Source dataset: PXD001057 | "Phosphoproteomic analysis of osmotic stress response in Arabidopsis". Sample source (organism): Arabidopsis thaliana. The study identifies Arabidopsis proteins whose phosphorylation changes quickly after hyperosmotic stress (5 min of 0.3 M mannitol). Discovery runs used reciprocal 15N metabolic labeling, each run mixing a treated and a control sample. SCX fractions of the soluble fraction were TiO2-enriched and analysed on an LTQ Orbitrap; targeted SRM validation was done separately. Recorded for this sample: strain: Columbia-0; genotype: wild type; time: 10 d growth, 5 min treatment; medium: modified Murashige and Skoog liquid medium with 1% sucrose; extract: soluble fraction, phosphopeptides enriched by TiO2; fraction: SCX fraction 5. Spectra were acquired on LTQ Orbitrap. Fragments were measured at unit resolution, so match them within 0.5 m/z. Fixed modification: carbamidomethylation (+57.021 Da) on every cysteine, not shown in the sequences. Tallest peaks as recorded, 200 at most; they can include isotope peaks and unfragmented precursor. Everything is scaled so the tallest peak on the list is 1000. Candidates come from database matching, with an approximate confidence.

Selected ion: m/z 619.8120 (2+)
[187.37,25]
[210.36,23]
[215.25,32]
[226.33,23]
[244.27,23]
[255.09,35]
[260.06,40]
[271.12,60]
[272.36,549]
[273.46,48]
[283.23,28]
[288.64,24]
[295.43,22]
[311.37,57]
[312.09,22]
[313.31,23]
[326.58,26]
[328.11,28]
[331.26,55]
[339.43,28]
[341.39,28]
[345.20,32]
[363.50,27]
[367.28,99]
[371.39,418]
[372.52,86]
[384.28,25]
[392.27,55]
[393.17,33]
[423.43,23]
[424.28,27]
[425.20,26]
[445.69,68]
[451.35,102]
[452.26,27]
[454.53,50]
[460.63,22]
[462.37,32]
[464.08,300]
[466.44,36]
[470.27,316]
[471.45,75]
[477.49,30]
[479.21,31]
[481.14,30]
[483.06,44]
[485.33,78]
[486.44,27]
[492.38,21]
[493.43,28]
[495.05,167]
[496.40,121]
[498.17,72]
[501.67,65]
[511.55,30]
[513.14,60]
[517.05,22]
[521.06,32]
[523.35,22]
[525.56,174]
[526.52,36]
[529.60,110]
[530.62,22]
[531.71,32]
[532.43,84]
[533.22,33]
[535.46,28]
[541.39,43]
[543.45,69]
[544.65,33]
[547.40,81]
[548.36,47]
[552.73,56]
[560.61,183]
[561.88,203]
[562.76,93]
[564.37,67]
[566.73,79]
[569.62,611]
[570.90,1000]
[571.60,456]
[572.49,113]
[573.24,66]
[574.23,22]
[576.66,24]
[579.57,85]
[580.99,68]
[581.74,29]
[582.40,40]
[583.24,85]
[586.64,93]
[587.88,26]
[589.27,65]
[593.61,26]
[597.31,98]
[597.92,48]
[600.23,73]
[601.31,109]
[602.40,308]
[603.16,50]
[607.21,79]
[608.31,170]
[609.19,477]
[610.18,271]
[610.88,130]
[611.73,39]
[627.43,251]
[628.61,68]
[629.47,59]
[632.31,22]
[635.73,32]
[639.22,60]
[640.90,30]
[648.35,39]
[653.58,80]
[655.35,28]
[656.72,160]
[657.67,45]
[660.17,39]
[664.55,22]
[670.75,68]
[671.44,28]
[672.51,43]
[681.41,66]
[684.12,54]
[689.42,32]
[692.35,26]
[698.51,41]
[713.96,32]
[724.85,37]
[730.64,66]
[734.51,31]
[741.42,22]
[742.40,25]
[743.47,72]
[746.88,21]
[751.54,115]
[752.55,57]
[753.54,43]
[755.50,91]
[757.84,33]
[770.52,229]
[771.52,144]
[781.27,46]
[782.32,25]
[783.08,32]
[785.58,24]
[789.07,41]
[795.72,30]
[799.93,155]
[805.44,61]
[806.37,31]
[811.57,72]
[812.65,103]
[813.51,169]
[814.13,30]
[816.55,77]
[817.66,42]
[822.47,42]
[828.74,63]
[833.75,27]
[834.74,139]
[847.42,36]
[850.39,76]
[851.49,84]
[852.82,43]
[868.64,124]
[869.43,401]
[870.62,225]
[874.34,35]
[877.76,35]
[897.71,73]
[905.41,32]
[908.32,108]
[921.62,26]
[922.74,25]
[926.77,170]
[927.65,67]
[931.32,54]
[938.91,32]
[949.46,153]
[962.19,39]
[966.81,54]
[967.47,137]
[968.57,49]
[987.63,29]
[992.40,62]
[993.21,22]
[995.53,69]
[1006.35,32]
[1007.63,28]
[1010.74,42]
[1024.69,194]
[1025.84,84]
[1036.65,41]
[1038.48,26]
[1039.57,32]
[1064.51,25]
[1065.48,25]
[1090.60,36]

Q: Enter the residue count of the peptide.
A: Length: 12 residues.

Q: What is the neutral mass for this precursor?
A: By the relation M = (m/z − 1.00728) × 2, M is 1237.609 Da.

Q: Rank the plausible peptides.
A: T[Phospho]LGSGSSVVVPR
Conf.: 0.90
Lower-ranked matches: TLGS[Phospho]GSSVVVPR (confidence 0.05)

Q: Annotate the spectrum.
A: y2+ = 272.36, b4-H3PO4+ = 341.39, y3+ = 371.39, y3+ 13C = 372.52, y10-H2O++ = 464.08, y4+ = 470.27, y4+ 13C = 471.45, b6-H3PO4+ = 485.33, b6-H3PO4+ 13C = 486.44, b5+ = 496.40, y11++ = 529.60, y5+ = 569.62, precursor-H3PO4++ = 570.90, b6+ = 583.24, precursor-H2O++ = 610.88, y6+ = 656.72, y6+ 13C = 657.67, b8-H3PO4+ = 671.44, b8-H2O+ = 751.54, b8-H2O+ 13C = 752.55, b9-H3PO4+ = 770.52, b9-H3PO4+ 13C = 771.52, b9+ = 868.64, b10-H3PO4+ = 869.43, b10-H3PO4+ 13C = 870.62, b10-H2O+ = 949.46, b10+ = 967.47, b10+ 13C = 968.57

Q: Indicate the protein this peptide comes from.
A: Ubiquitin-conjugating enzyme E2 variant 1C (UEV1C, Q9SJ44), residues 2 to 13.

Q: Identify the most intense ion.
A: The identity of the m/z 570.90 peak is precursor-H3PO4++: the whole peptide after loss of phosphoric acid.

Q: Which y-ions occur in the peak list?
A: y2, y3, y4, y5, y6 and y11.